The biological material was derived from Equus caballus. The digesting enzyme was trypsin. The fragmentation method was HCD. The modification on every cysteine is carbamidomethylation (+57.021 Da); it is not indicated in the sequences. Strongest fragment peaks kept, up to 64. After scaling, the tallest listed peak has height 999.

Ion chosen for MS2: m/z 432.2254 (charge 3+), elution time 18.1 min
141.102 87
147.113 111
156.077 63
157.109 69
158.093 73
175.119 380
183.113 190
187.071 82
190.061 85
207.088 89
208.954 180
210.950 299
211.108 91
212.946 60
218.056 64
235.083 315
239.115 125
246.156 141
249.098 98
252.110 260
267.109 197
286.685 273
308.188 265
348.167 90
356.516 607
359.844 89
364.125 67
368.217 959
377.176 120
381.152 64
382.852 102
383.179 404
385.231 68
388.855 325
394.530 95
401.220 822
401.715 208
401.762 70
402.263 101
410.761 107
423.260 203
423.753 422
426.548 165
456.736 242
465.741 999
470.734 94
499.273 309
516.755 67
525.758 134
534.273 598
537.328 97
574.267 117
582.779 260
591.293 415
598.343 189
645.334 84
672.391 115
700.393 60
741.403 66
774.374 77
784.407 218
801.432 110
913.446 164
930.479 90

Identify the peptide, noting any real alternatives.
INHEGEVNRAR (99%)

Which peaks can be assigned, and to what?
157.109 is y1-H2O | 158.093 is y1-NH3 | 175.119 is y1 | 187.071 is int(EG) | 211.108 is b2-NH3 | 239.115 is int(HE-CO) | 246.156 is y2 | 249.098 is int(HE-H2O) | 252.110 is int(NH) | 267.109 is int(HE) | 308.188 is y5^2+ | 348.167 is b3-NH3 | 356.516 is y9^3+ | 381.152 is int(NHE) | 385.231 is y3-NH3 | 394.530 is y10^3+ | 401.220 is y7^2+ | 426.548 is precursor-NH3^3+ | 456.736 is y8-H2O^2+ | 465.741 is y8^2+ | 499.273 is y4-NH3 | 525.758 is y9-NH3^2+ | 534.273 is y9^2+ | 582.779 is y10-NH3^2+ | 591.293 is y10^2+ | 598.343 is y5-NH3 | 784.407 is y7-NH3 | 801.432 is y7 | 913.446 is y8-NH3 | 930.479 is y8